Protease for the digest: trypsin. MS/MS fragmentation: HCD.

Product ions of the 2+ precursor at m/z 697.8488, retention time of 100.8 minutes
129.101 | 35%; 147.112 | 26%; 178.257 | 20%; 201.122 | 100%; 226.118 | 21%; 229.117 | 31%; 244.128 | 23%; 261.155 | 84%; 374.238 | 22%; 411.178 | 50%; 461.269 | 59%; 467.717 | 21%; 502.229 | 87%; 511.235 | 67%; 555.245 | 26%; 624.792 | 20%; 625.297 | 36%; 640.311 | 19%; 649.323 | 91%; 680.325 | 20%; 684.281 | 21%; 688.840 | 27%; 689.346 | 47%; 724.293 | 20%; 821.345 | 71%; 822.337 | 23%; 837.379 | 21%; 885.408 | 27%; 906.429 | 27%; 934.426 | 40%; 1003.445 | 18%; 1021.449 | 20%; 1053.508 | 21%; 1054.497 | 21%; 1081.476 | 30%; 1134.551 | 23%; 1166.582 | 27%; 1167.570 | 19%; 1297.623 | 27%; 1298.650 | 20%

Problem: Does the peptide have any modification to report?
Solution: No, none.

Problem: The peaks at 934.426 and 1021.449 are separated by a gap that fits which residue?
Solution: The step is 87.023; serine (S) has residue mass 87.032 and matches it.

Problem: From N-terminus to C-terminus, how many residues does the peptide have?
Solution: Residue count: 13.

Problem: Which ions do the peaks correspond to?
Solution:
mz,ion
147.11,y1
261.16,y2
374.24,y3
461.27,y4
1297.62,y12
649.32,y12^2
555.25,b6
684.28,b7
821.35,b8
411.18,b8^2
934.43,b9
467.72,b9^2
1021.45,b10
511.24,b10^2
1134.55,b11
624.79,b12^2
129.10,y1-H2O
244.13,y2-NH3
640.31,y12-H2O^2
1003.45,b10-H2O
502.23,b10-H2O^2
906.43,a9
688.84,precursor-H2O^2
689.35,precursor-NH3^2
201.12,internal IS

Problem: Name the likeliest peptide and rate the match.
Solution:
1. PPGTSDEHISINK (0.99)

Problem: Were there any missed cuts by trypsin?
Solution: No site was missed.

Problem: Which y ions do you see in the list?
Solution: y1, y2, y3, y4 and y12.